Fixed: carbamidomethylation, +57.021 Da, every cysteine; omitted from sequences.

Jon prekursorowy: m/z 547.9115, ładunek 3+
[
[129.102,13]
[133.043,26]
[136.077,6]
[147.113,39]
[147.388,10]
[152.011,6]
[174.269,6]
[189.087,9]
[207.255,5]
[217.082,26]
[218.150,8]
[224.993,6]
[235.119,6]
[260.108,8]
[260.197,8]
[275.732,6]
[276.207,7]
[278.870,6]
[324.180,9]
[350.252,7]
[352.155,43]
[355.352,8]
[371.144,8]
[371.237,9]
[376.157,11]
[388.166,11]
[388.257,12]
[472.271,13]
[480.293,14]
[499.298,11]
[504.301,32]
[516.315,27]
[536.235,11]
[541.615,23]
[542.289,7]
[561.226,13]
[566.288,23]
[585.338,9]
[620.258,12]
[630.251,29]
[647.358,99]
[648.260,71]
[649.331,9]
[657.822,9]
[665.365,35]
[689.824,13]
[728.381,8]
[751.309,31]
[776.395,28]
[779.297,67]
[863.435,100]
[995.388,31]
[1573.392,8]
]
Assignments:
147.113 → y1
260.197 → y2
388.257 → y3
516.315 → y4
647.358 → y5
324.180 → y5++
776.395 → y6
863.435 → y7
561.226 → b5
648.260 → b6
779.297 → b7
995.388 → b9
129.102 → y1-H2O
630.251 → b6-H2O
751.309 → a7
189.087 → int. SE-CO
217.082 → int. SE
260.108 → int. MQ
388.166 → int. MQQ
Candidates: {"SDRDSSMSEMQQLK": 0.99}
Formula: C63H108N20O27S2
Precursor mass error: -0.5 ppm
Intensity explained: 60%
Bond coverage: 9 of 13
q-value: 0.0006
From protein: Intersectin-1-like isoform X1 (LOC113491637, A0A7E5V896)
Position in protein: 614-627
Taxon: Trichoplusia ni
Measured neutral mass: 1640.713 Da

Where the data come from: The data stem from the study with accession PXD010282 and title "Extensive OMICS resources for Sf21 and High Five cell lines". The study's record names Spodoptera frugiperda and Trichoplusia ni. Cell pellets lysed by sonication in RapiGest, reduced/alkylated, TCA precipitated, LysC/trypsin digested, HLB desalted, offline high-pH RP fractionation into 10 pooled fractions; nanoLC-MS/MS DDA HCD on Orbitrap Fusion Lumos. The sample: strain: High Five; material: cells; extract: tryptic peptides, high pH reversed-phase prefractionated; method: MaxQuant Andromeda peak list, HCD FTMS. Protease used: trypsin. Where isotope peaks gave a fragment's charge, it was converted to its singly charged m/z.